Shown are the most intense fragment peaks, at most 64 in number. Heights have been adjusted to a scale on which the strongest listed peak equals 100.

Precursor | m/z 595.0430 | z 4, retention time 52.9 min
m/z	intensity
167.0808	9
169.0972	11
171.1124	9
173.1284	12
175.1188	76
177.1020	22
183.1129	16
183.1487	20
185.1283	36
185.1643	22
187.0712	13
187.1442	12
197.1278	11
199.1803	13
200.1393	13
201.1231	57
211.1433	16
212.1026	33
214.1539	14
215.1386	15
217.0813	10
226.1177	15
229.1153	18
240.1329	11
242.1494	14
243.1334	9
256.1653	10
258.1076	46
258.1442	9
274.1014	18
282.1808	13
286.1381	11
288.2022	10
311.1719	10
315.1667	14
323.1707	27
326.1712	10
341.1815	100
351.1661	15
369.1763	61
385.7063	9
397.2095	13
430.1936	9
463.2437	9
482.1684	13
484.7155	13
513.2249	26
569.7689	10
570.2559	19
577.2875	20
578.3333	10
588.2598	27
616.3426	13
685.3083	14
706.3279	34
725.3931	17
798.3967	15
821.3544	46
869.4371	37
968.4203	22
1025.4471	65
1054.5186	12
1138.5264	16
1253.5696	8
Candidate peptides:
  SADAKDPLALAADLGFDENC[Carbamidomethyl]KR [99%]
Theoretical neutral mass: 2376.1380 Da | Mass error: +2.1 ppm | Backbone bonds with an ion: 14 of 21 | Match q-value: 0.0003 | Measured neutral mass: 2376.143 Da | Order not shown by the fragments: S1-D3, A4-D6, L10-A12, C20-K21
Peaks accounted for: 175.12 y1, 463.24 y3, 577.29 y4, 706.33 y5, 821.35 y6, 968.42 y7, 484.72 y7^2+, 1025.45 y8, 513.22 y8^2+, 1138.53 y9, 569.77 y9^2+, 1253.57 y10, 274.10 b3, 588.26 b6, 685.31 b7, 798.40 b8, 869.44 b9, 570.26 b6-H2O, 256.17 internal ALA, 258.11 internal ADA, 282.18 internal PLA, 286.14 internal DLG, 315.17 internal DAK, 326.17 internal DPL, 341.18 internal KDP, 397.21 internal DPLA, 430.19 internal DAKD

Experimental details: The digestion used trypsin. Fragmented using HCD.